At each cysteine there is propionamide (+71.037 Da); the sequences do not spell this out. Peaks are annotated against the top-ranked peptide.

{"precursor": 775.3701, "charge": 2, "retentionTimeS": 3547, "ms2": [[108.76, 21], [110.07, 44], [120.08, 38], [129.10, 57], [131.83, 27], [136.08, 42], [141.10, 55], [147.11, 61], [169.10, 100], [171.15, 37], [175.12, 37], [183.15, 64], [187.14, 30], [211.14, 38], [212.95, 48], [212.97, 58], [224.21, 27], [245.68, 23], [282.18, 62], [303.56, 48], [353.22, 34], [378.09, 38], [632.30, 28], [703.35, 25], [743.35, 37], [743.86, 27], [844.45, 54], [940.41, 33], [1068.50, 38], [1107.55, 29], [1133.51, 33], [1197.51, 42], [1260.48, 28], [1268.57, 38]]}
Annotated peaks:
ion	m/z
y1-H2O	129.10
a2	141.10
y1	147.11
b2	169.10
b3	282.18
b4	353.22
y7	940.41
b10-CH4SO	1107.55
y9	1197.51
y10	1268.57
Best match: APLAEQWDLM[Oxidation]TMK - more likely than not, 70% / APLAEQWDLMTM[Oxidation]K - less likely, 30%
Too few site-determining ions to place the modification firmly.
Species: Bos taurus
Measured neutral mass: 1548.726 Da

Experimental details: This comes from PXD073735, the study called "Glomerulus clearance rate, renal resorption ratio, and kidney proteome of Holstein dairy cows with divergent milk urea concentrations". The sample was sourced from Bos taurus. Sample conditions: strain: German Holstein; material: kidney cortex and medulla; medium: total mixed ration, 15% crude protein. Digested with trypsin. The spectra were recorded on Q Exactive HF.